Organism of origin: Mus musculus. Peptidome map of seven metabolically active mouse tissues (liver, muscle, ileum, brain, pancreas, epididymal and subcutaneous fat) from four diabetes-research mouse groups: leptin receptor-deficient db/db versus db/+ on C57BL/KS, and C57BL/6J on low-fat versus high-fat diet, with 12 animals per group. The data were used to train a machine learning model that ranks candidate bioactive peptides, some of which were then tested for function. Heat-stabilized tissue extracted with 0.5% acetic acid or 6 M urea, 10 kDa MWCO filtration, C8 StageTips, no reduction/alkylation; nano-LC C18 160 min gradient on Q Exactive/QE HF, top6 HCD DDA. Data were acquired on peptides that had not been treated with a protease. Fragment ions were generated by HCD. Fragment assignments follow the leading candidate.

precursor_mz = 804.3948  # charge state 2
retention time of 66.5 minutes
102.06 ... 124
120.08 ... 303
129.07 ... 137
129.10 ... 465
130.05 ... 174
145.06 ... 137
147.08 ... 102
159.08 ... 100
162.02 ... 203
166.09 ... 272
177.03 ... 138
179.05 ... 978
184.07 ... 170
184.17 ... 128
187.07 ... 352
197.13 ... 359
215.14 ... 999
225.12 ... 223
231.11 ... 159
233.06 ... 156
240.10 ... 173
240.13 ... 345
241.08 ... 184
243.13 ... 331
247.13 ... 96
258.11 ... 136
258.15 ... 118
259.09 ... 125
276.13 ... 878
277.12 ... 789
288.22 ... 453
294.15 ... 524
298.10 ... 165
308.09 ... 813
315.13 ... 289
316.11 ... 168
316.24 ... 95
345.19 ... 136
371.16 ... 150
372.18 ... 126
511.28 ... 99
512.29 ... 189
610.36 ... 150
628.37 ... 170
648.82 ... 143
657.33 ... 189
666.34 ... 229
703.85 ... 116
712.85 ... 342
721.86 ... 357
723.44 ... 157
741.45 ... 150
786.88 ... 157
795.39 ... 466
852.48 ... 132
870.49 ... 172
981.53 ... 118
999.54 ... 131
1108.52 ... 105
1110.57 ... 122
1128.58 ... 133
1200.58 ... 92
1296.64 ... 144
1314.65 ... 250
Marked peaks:
215.14	a(2)
276.13	y(2)-H2O
277.12	y(2)-NH3
294.15	y(2)
795.39	p-H2O^2
721.86	b(12)^2
187.07	internal EG
240.13	internal EK-H2O
712.85	b(12)-H2O^2
243.13	b(2)
120.08	F immonium
315.13	internal GEQ
166.09	y(1)
1314.65	b(11)
225.12	b(2)-H2O
241.08	internal EE-H2O
240.10	internal EQ-H2O
870.49	b(7)
628.37	b(5)
316.11	internal EEG
298.10	internal EEG-H2O
723.44	b(6)-H2O
610.36	b(5)-H2O
741.45	b(6)
1296.64	b(11)-H2O
648.82	b(11)-H2O^2
258.11	internal EQ
1128.58	b(9)
852.48	b(7)-H2O
999.54	b(8)
372.18	b(3)
259.09	internal EE
102.06	a(1)
1110.57	b(9)-H2O
258.15	internal EK
981.53	b(8)-H2O
1108.52	y(9)
159.08	internal EG-CO
Best hit: EIEKKLEEEGEQF
Confidence in the match: firm
Monoisotopic mass: 1606.7726 Da
Mass error: +1.5 ppm
Intensity explained: 62%
Bonds covered: 10 of 12
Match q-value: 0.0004
Protein: Sterol carrier protein 2 (Scp2, P32020)
Organism: Mus musculus
Observed mass: 1606.775 Da
Order taken from the database: E1-I2, G10-E11